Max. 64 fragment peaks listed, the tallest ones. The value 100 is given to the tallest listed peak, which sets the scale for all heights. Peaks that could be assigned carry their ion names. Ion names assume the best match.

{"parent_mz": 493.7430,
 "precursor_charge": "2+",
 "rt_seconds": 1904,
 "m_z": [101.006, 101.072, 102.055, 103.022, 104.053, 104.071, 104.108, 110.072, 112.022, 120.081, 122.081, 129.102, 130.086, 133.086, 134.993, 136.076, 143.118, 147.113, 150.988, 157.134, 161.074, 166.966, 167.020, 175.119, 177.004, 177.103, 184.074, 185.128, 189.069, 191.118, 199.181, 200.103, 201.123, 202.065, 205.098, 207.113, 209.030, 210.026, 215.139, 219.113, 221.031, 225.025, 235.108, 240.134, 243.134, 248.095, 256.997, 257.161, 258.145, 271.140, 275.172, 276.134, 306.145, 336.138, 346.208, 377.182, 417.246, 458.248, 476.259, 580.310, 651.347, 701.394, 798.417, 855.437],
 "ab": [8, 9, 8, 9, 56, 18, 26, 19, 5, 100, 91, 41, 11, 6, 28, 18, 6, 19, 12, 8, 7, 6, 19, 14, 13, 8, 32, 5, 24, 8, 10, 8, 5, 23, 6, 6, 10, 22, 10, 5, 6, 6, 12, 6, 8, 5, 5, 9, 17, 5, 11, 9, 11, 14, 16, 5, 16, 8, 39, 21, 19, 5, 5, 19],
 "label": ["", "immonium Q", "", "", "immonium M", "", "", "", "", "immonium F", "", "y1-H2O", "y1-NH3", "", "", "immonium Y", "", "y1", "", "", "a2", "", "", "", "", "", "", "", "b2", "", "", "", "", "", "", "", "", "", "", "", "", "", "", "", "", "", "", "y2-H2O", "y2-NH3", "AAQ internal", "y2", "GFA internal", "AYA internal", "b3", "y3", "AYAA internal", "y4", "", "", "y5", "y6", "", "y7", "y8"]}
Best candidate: MGFAYAAQK
ID confidence: near certain, 99%
PTMs: none; Mass error: +2.3 ppm; Explained intensity: 46%; Cleavages seen: 8 of 8

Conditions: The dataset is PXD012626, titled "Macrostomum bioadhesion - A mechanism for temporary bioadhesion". The biological material was derived from Macrostomum lignano. Sample details: strain: DV1. For digestion, trypsin was used. For these measurements the instrument was Q Exactive and fragmentation was done by HCD.